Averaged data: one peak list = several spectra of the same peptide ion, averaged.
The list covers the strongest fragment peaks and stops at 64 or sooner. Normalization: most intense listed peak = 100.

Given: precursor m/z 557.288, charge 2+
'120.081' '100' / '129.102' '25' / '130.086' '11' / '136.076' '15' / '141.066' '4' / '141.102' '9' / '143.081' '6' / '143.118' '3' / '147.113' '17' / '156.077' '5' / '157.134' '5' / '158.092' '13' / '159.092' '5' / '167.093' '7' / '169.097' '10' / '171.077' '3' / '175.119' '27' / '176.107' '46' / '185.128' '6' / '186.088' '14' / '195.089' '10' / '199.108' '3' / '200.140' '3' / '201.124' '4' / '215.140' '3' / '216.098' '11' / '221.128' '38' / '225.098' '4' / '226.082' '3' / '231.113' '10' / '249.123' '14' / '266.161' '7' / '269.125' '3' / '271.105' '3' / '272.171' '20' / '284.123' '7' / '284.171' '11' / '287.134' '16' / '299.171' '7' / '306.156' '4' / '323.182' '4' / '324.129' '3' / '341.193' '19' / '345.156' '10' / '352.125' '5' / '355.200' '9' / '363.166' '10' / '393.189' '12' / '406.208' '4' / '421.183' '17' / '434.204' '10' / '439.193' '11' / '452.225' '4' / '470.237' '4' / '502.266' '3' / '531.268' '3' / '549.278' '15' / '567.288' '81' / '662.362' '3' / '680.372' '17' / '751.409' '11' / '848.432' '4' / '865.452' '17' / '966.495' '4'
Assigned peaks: 120.08 (imm(F)) | 567.29 (y5+) | 221.13 (a2+) | 129.10 (y1-H2O+) | 341.19 (y3+) | 147.11 (y1+) | 421.18 (internal PEGH) | 865.45 (y8+) | 680.37 (y6+) | 287.13 (internal TNA) | 549.28 (y5-H2O+) | 186.09 (internal NA) | 249.12 (b2+) | 158.09 (internal NA-CO) | 284.17 (y2+) | 216.10 (internal TN) | 751.41 (y7+) | 130.09 (y1-NH3+) | 434.20 (b4+) | 363.17 (b3+) | 195.09 (internal GH) | 231.11 (b2-H2O+) | 345.16 (b3-H2O+) | 284.12 (internal PEG) | 167.09 (internal GH-CO) | 299.17 (internal NAL) | 266.16 (y2-H2O+) | 185.13 (internal AL) | 157.13 (internal AL-CO) | 966.50 (y9+) | 470.24 (y4+) | 848.43 (y8-NH3+) | 406.21 (a4+) | 452.23 (y4-H2O+) | 323.18 (y3-H2O+) | 662.36 (y6-H2O+) | 324.13 (internal EGH) | 269.13 (internal TNA-H2O)
Suggested sequence: FTNALPEGHK
How sure: 99%
Elemental formula: C50H76N14O15 | Explained intensity: 72% | Cleavages seen: 9 of 9 | Residues the ladder does not order: none

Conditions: Species: Escherichia coli. Spectra were acquired by HCD fragmentation.